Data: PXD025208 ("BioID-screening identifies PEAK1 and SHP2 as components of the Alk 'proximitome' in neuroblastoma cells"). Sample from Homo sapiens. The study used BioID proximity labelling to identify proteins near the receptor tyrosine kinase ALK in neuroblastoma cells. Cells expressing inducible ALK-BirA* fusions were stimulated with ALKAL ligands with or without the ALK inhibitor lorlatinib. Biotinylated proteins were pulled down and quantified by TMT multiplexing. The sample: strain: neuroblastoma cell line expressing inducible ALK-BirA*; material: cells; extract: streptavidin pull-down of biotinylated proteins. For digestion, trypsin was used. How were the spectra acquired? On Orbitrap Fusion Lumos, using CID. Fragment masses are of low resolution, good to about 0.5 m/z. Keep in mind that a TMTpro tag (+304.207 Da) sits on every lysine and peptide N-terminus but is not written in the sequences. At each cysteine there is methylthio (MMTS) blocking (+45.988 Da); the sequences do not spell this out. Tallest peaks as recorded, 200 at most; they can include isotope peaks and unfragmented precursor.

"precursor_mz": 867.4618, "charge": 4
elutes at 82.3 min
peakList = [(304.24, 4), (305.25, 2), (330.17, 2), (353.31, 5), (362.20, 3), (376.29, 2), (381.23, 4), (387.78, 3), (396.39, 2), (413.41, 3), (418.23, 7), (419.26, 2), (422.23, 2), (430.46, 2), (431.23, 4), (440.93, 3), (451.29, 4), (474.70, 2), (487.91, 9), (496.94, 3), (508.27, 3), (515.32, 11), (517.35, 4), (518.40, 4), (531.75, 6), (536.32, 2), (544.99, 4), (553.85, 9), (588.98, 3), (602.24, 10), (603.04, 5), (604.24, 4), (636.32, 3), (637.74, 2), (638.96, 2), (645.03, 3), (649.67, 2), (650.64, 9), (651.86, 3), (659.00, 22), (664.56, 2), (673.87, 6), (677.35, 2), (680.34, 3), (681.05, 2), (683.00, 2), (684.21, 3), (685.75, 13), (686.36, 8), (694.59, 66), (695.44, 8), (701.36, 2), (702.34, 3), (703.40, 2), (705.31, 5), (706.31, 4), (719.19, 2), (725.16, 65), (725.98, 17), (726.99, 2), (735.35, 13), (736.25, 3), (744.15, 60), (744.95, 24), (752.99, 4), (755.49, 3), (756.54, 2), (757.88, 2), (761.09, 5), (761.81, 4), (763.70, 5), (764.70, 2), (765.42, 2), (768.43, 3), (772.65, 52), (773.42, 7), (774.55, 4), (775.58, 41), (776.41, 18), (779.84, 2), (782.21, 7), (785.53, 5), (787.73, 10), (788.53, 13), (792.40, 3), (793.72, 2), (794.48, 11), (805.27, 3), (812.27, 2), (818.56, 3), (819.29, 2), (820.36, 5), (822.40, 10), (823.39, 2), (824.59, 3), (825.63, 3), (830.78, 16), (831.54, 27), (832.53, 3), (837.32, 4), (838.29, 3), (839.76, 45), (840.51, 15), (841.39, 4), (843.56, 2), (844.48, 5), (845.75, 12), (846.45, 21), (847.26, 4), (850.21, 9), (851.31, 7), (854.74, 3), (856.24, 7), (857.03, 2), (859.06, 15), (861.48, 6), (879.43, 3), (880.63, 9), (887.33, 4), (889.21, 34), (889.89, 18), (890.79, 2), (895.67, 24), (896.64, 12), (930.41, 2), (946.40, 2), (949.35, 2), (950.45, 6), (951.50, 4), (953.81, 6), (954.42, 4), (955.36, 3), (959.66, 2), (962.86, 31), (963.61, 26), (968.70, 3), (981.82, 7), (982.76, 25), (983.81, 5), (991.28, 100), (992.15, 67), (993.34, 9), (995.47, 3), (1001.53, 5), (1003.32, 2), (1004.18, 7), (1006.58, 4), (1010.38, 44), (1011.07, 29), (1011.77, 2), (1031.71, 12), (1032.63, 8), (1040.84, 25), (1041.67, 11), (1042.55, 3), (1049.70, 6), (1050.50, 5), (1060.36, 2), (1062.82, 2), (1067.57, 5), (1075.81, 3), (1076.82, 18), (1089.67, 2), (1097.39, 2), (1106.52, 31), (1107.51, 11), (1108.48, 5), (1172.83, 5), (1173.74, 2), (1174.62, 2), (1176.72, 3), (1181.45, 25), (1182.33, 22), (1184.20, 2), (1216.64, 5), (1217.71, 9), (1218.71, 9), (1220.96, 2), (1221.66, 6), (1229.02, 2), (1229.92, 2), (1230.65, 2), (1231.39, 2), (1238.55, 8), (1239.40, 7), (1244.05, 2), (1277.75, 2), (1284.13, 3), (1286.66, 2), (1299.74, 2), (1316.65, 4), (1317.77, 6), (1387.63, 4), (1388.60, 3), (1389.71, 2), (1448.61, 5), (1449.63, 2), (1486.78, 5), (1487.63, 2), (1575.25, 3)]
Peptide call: GAGNTSSLNPLAVGFVQTPPVISSAHIQDER [strong, 90%]
Modified residues: only the fixed ones
Formula: C145[13C]7H245N41[15N]2O49
Mass error: +0.1 ppm
Protein: Chromodomain-helicase-DNA-binding protein 7 (CHD7, Q9P2D1)
Species: Homo sapiens
Neutral mass: 3465.818 Da
Fragment ions:
991.28 → y18 2+
725.16 → y13 2+
744.15 → b13 2+
772.65 → b14 2+
839.76 → y15 2+
1010.38 → b18 2+
775.58 → y14 2+
889.21 → y16 2+
1106.52 → b9
962.86 → y17 2+
1040.84 → y19 2+
1181.45 → y22 2+
895.67 → b16 2+
659.00 → b11 2+
846.45 → b15 2+
1031.71 → y19-H2O 2+
1107.51 → b9 isotope
705.31 → b5
1486.78 → b13
304.24 → y2
1316.65 → b11
362.20 → b1
879.43 → b7
792.40 → b6
1487.63 → b13 isotope